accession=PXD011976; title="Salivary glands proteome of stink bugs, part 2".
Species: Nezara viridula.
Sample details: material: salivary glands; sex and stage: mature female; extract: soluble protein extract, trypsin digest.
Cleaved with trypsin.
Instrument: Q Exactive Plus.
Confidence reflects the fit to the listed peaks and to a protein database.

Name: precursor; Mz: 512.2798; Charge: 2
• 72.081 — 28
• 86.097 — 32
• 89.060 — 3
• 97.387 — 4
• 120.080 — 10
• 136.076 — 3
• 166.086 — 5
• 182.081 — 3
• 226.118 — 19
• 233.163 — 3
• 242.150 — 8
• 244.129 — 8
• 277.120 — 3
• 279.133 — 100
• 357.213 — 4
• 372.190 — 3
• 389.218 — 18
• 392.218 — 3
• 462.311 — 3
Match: GSVLQFLPY
Assignment confidence: 0.99
Could also be: none in contention
Molecular formula: C50H74N10O13 | Calculated monoisotopic mass: 1022.5437 Da | Mass error: +1.3 ppm | Precursor neutral mass: 1022.545 Da
Identified fragments:
• 72.081 — 28 <immonium V>
• 86.097 — 32 <immonium L/I>
• 89.060 — 3 <n/a>
• 97.387 — 4 <n/a>
• 120.080 — 10 <immonium F>
• 136.076 — 3 <immonium Y>
• 166.086 — 5 <n/a>
• 182.081 — 3 <y1>
• 226.118 — 19 <b3-H2O>
• 233.163 — 3 <n/a>
• 242.150 — 8 <int LQ>
• 244.129 — 8 <b3>
• 277.120 — 3 <n/a>
• 279.133 — 100 <y2>
• 357.213 — 4 <b4>
• 372.190 — 3 <n/a>
• 389.218 — 18 <int LQF>
• 392.218 — 3 <y3>
• 462.311 — 3 <n/a>